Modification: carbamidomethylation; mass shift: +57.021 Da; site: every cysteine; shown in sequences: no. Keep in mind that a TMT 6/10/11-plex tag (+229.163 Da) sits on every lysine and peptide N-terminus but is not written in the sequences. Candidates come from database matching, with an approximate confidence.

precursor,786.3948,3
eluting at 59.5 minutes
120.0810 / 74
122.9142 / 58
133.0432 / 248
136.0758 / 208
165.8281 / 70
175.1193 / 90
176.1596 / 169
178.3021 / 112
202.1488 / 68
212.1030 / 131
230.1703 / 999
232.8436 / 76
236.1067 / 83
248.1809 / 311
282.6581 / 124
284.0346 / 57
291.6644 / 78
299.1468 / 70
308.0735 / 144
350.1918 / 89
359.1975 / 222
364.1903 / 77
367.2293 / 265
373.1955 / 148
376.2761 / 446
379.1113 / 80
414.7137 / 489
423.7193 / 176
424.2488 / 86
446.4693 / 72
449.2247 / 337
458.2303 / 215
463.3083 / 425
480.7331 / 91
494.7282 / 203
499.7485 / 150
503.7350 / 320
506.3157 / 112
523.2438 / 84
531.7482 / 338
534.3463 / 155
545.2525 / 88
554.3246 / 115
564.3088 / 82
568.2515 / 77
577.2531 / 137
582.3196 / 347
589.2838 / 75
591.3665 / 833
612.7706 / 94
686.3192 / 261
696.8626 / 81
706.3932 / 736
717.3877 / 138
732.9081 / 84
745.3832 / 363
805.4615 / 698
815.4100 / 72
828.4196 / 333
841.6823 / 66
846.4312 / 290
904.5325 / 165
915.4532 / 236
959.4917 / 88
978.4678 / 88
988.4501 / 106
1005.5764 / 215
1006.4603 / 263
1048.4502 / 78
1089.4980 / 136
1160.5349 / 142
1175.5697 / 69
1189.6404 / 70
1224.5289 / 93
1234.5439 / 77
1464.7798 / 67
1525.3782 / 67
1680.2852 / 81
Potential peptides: {"HGGTYTCM[Oxidation]AQTVVDGASK": "high, 99%"}
Molecular formula: C93[13C]8H163N25[15N]2O33S2; Theoretical neutral mass: 2356.1557 Da; Mass error: +2.9 ppm; Matched intensity: 69%; Backbone bonds with an ion: 16 of 17; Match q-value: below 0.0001; Protein match: Contactin-2 (Cntn2, Q61330); Order not fixed by the main ion series: G3-T4
Peak labels: 376.2761 is y(1) | 463.3083 is y(2) | 534.3463 is y(3) | 591.3665 is y(4) | 706.3932 is y(5) | 805.4615 is y(6) | 904.5325 is y(7) | 1005.5764 is y(8) | 367.2293 is b(1) | 424.2488 is b(2) | 582.3196 is b(4) | 291.6644 is b(4)++ | 745.3832 is b(5) | 373.1955 is b(5)++ | 846.4312 is b(6) | 423.7193 is b(6)++ | 1006.4603 is b(7) | 503.7350 is b(7)++ | 577.2531 is b(8)++ | 1224.5289 is b(9) | 612.7706 is b(9)++ | 564.3088 is b(4)-H2O | 282.6581 is b(4)-H2O++ | 364.1903 is b(5)-H2O++ | 828.4196 is b(6)-H2O | 414.7137 is b(6)-H2O++ | 988.4501 is b(7)-H2O | 494.7282 is b(7)-H2O++ | 1089.4980 is b(8)-CH4SO | 568.2515 is b(8)-H2O++ | 1160.5349 is b(9)-CH4SO | 554.3246 is a(4) | 717.3877 is a(5) | 978.4678 is a(7) | 308.0735 is int(CM[Oxidation]) | 379.1113 is int(CM[Oxidation]A) | 133.0432 is immonium C(cam) | 136.0758 is immonium Y | 230.1703 is intact tag

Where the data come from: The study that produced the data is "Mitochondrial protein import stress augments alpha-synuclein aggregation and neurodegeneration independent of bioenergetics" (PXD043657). The sample under study is from Mus musculus. Sample conditions: material: spinal cord, Triton X-100 insoluble fraction; extract: 0.5% Triton X-100 insoluble fraction. The proteins underwent trypsin digestion. Tandem mass spectra were obtained on Orbitrap Fusion Lumos.